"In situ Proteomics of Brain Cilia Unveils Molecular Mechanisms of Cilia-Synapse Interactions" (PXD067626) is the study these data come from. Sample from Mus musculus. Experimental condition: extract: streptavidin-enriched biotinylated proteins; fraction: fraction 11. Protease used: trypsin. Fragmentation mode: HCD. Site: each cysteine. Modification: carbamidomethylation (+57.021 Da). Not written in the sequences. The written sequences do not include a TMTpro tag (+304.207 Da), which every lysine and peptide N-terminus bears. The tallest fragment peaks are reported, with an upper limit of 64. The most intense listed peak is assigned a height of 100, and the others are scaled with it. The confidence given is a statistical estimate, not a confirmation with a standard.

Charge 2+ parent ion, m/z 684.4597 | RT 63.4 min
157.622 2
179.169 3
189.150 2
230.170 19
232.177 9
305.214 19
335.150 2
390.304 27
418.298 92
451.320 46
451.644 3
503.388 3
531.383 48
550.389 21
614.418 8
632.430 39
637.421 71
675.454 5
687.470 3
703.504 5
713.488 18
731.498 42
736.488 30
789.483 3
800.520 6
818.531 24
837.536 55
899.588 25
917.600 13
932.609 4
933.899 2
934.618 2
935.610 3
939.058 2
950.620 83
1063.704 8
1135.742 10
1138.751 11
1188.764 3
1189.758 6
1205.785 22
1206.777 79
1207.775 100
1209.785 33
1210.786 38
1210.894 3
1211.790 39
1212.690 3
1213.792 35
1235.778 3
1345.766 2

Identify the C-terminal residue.
Lysine (K)

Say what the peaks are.
451.320  y1 +K
550.389  y2 +V
637.421  y3 +S
736.488  y4 +V
837.536  y5 +T
950.620  y6 +I
418.298  b1 +I
531.383  b2 +I
632.430  b3 +T
731.498  b4 +V
818.531  b5 +S
917.600  b6 +V
932.609  y6-H2O
614.418  b3-H2O
713.488  b4-H2O
800.520  b5-H2O
899.588  b6-H2O
390.304  a1
503.388  a2
703.504  a4
675.454  precursor-H2O^2+
305.214  tag ion

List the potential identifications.
* IITVSVK	99%